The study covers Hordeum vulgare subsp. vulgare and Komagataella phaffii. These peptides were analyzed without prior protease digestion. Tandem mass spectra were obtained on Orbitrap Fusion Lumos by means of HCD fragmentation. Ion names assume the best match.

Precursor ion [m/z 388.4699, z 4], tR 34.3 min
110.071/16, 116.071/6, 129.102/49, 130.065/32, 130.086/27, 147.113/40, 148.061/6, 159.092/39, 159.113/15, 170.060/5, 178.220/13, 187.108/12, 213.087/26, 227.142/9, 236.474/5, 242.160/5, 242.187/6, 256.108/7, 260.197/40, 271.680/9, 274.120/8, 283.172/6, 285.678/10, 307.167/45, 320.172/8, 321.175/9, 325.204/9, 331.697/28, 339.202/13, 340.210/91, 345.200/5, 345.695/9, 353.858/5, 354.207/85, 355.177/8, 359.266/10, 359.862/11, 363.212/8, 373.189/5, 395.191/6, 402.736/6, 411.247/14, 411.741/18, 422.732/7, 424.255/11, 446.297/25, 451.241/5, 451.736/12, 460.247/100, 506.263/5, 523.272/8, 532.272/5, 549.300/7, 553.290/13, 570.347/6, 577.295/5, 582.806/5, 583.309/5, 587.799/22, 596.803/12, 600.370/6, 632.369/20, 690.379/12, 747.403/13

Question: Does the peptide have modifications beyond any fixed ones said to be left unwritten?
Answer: No, none to report.

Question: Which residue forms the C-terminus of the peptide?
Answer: Lysine (K).

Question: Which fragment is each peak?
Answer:
460.247 → b8 2+
354.207 → b6 2+
129.102 → y1-H2O
307.167 → b8 3+
147.113 → y1
260.197 → y2
159.092 → W immonium
130.086 → y1-NH3
213.087 → int PD
446.297 → y4
587.799 → b10-H2O 2+
110.071 → H immonium
159.113 → int SV-CO
747.403 → y6
553.290 → b9 2+
187.108 → int SV
451.736 → b8-NH3 2+
596.803 → b10 2+
690.379 → b6-NH3
359.266 → y3
285.678 → b5 2+
345.695 → b6-NH3 2+
274.120 → int WS
355.177 → int WSV-H2O
256.108 → int WS-H2O
422.732 → y7 2+
570.347 → b5
402.736 → b7 2+
242.187 → y2-H2O
373.189 → int WSV
451.241 → b8-H2O 2+
236.474 → b6 3+
345.200 → b6-H2O 2+
242.160 → b4 2+

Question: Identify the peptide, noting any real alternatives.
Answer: IGRRSHPDWSVLK
Confidence in the match: 0.99
Could also be: none

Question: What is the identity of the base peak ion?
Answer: m/z 460.247 is labelled b8 2+, which refers to the first 8 residues (IGRRSHPD), charge 2+.